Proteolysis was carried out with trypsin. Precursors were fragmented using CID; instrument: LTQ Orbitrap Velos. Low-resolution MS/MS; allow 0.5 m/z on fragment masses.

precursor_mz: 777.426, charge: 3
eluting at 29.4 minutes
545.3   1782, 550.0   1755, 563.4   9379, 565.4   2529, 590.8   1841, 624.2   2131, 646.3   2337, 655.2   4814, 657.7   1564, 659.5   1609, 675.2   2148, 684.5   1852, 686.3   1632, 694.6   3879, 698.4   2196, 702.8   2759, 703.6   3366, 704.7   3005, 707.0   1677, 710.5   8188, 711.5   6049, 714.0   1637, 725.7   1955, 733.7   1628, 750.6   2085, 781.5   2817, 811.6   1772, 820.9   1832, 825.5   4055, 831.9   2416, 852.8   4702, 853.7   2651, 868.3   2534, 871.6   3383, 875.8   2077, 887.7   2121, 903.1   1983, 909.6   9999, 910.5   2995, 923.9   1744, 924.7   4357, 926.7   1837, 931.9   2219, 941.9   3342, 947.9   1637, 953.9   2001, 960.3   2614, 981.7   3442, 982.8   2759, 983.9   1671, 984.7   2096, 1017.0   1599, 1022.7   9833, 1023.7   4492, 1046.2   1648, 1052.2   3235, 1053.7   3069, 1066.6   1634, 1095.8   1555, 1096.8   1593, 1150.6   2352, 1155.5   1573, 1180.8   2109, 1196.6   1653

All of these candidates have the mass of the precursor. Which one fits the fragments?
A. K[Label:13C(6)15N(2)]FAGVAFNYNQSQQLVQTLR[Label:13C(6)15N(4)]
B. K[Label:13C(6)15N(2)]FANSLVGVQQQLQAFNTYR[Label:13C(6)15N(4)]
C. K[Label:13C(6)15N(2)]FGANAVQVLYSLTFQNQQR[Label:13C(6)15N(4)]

K[Label:13C(6)15N(2)]FANSLVGVQQQLQAFNTYR[Label:13C(6)15N(4)], candidate B.

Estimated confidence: 0.99
Explained peaks: 545.3: y4-H2O | 563.4: y4 | 655.2: b12²⁺ | 710.5: y5 | 750.6: b7-H2O | 781.5: y6 | 825.5: b8 | 875.8: b16-H2O²⁺ | 909.6: y7 | 910.5: y7 13C | 924.7: b9 | 931.9: y16²⁺ | 941.9: b17²⁺ | 1022.7: y8 | 1023.7: y8 13C | 1150.6: y9 | 1180.8: b11